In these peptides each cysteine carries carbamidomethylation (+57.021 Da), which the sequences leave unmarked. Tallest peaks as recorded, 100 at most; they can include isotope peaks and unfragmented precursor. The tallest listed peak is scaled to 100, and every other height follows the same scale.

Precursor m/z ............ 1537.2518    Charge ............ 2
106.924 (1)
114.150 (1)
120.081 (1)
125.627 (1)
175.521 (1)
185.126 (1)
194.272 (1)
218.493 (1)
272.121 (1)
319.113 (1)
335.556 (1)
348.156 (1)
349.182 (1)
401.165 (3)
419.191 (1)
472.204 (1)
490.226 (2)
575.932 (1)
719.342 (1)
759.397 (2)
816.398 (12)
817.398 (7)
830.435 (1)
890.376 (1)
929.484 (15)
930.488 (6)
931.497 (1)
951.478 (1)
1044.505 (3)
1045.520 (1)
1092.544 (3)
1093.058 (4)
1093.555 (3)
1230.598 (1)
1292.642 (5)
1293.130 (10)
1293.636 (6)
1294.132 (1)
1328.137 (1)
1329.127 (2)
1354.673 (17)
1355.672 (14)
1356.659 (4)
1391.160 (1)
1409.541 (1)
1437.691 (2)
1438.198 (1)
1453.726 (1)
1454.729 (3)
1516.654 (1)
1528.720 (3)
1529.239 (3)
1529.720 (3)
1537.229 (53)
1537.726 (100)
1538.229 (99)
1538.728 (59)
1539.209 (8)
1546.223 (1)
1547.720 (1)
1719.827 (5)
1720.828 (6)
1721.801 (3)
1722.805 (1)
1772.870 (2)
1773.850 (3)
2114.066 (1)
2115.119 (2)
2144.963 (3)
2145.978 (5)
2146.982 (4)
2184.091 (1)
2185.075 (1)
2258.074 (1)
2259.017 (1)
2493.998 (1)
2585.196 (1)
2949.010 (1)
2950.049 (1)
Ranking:
1. AEFAAPSTDAPDKGYVVPNVDLPPLCSSR 90%
Molecular formula: C135H209N35O45S | Calculated monoisotopic mass: 3072.4863 Da | Mass error: +0.9 ppm | Protein: Exosome complex component RRP43 (EXOSC8, Q96B26) | Position in protein: 64-92 | Measured neutral mass: 3072.489 Da | Order not shown by the fragments: A1-F3, P6-D9, A10-K13, G14-V16, P18-V20, P24-C26, S27-R29
Assigned peaks:
349.182	y3
719.342	y6
816.398	y7
929.484	y8
1044.505	y9
1354.673	y12
1453.726	y13
1772.870	y16
2184.091	y20
1092.544	y20²⁺
1292.642	y24²⁺
1328.137	y25²⁺
348.156	b3
419.191	b4
490.226	b5
890.376	b9
1719.827	b17
2144.963	b21
2258.074	b22
1528.720	precursor-NH3²⁺
1537.229	precursor²⁺
401.165	PSTD internal
120.081	imm F
817.398	y7+i
930.488	y8+i
931.497	y8+2i
1355.672	y12+i
1537.726	precursor²⁺+i
1538.229	precursor²⁺+2i
1538.728	precursor²⁺+3i
1720.828	b17+i
2145.978	b21+i
2146.982	b21+2i

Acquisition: Organism: Homo sapiens. The study asks which proteins lenalidomide targets for ubiquitination and degradation in myeloid cells relevant to del(5q) myelodysplastic syndrome. Triplex SILAC-labelled cells treated with DMSO or lenalidomide at several doses were mixed and analysed both after diGly (K-ε-GG) ubiquitin remnant enrichment and at the whole proteome level, each with two label-swapped replicates and basic reversed-phase fractionation. Recorded for this sample: extract: whole proteome; method: triplex SILAC (light/medium/heavy), basic reversed-phase fractionation, Q Exactive; silac mix: light lenalidomide 1 uM, medium lenalidomide 10 uM, heavy DMSO; fraction: 10. Digestion enzyme: trypsin. Peptide fragmentation: HCD.